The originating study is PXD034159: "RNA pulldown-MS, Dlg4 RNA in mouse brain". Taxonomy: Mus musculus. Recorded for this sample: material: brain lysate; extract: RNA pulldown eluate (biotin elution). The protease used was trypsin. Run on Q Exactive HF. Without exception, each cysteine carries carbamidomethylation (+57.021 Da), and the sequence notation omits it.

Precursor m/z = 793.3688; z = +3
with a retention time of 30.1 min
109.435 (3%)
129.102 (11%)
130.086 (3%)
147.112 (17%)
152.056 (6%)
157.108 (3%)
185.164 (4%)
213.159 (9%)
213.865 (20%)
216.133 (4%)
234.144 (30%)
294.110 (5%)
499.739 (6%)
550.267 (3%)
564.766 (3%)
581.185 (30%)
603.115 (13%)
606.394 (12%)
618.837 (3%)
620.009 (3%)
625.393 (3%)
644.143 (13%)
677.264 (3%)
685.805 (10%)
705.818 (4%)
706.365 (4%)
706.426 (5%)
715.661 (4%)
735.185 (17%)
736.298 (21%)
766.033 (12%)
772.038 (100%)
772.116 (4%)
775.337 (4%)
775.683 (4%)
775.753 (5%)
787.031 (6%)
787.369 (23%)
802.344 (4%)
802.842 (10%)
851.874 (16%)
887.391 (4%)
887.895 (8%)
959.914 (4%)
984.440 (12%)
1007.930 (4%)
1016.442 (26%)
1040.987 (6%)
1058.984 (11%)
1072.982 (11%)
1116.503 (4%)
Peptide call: RQAQQDRDEM[+15.9949]AEEVASGNLSK
How sure: 0.90
Mods: oxidation on M10 | Theoretical neutral mass: 2377.0928 Da | Mass error: -3.5 ppm | Backbone bonds with an ion: 7 of 20 | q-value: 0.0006 | Species: Mus musculus | Precursor neutral mass: 2377.085 Da | Stretches of unproven order: R1-D8, E9-E13, S16-N18
Fragment ions: 147.112 = y1, 234.144 = y2, 499.739 = b8++, 802.344 = b13++, 851.874 = b14++, 887.391 = b15++, 1016.442 = b18++, 1072.982 = b19++, 1116.503 = b20++, 129.102 = y1-H2O, 130.086 = y1-NH3, 216.133 = y2-H2O, 1007.930 = b18-NH3++, 772.038 = prec-CH4SO+++, 787.369 = prec-H2O+++, 887.895 = b15++ M+1